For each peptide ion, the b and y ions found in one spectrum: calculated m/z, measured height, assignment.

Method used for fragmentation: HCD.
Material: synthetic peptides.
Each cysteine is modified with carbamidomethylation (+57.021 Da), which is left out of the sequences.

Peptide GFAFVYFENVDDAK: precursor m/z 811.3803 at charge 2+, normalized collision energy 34
276.134: 100 b3
205.097: 83 b2
1100.490: 66 y9
937.426: 40 y8
448.204: 29 y4
1199.558: 25 y10
661.315: 25 y6
790.358: 23 y7
218.150: 20 y2
333.177: 17 y3
547.272: 15 y5
423.203: 15 b4
147.113: 8 y1
1346.626: 7 y11
522.271: 3 b5
1417.663: 2 y12
685.334: 1 b6

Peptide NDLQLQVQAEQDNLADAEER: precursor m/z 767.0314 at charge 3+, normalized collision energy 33
1010.527: 100 b9
230.077: 78 b2
175.119: 63 y1
1496.698: 56 b13
1382.655: 46 b12
343.161: 46 b3
1139.569: 23 b10
504.241: 20 y4
304.162: 18 y2
1609.782: 18 b14

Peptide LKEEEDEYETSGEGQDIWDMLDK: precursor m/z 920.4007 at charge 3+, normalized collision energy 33
807.371: 100 y6
621.291: 62 y5
1035.482: 62 y8
1220.562: 62 y10
1036.447: 55 b8
262.140: 49 y2
506.264: 47 y4
147.113: 36 y1
1165.490: 34 b9
1406.626: 30 y12
375.224: 29 y3
873.384: 21 b7
371.229: 16 b3
1163.540: 15 y9
744.341: 14 b6
242.186: 14 b2
1353.569: 11 b11
1266.537: 10 b10
629.314: 10 b5
500.271: 9 b4

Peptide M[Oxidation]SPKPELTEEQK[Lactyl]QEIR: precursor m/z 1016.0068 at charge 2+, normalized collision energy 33
1571.791: 100 y12
175.119: 39 y1
1232.612: 26 y9
898.973: 19 y14++
288.203: 16 y2
786.399: 13 y12++
1002.521: 13 y7
1131.564: 12 y8
745.420: 12 y5
235.075: 8 b2
417.246: 7 y3

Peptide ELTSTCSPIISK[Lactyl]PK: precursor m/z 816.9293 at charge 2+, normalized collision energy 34
854.535: 100 y7
244.166: 65 y2
941.567: 56 y8
531.314: 53 y4
243.134: 39 b2
444.282: 29 y3
644.398: 29 y5
147.113: 17 y1
344.182: 11 b3
427.771: 6 y7++
757.482: 6 y6
431.214: 4 b4

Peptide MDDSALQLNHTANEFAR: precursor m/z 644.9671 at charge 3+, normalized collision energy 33
175.119: 100 y1
808.395: 41 y7
1059.497: 33 y9
636.310: 32 y5
707.347: 29 y6
707.365: 29 y12++
945.454: 27 y8
901.427: 22 y16++
247.075: 21 b2
1172.581: 21 y10
786.400: 19 y14++
1300.639: 16 y11
362.102: 10 b3
586.794: 10 y10++
650.823: 8 y11++
843.913: 8 y15++
473.230: 6 y8++
246.156: 5 y2

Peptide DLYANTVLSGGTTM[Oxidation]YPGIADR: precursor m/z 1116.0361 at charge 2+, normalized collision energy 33
628.341: 100 y6
1341.610: 68 y13
1454.694: 63 y14
175.119: 58 y1
392.182: 45 b3
1254.578: 44 y12
229.118: 36 b2
361.183: 34 y3
791.405: 34 y7
678.309: 20 b6
463.219: 20 b4
1553.763: 17 y15
1197.557: 15 y11
290.146: 13 y2
1039.488: 12 y9
938.440: 10 y8
531.289: 9 y5
1192.584: 9 b12
777.378: 8 b7
777.385: 8 y15++
1140.535: 7 y10
1654.811: 7 y16
577.262: 7 b5
1768.853: 3 y17
890.462: 3 b8
474.267: 2 y4

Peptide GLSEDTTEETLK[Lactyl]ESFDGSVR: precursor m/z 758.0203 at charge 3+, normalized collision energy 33
896.411: 100 y8
767.368: 95 y7
418.241: 69 y4
1096.527: 53 y9
533.268: 43 y5
680.336: 39 y6
171.113: 19 b2
175.119: 15 y1
258.145: 11 b3
1209.611: 10 y10
1310.659: 8 y11
548.767: 8 y9++
1063.443: 6 b10
1176.527: 6 b11
274.187: 5 y2
1439.701: 5 y12
361.219: 5 y3
962.395: 5 b9
833.352: 4 b8
603.262: 4 b6
387.187: 2 b4
1568.744: 2 y13
704.310: 2 b7
502.214: 2 b5
943.437: 1 y16++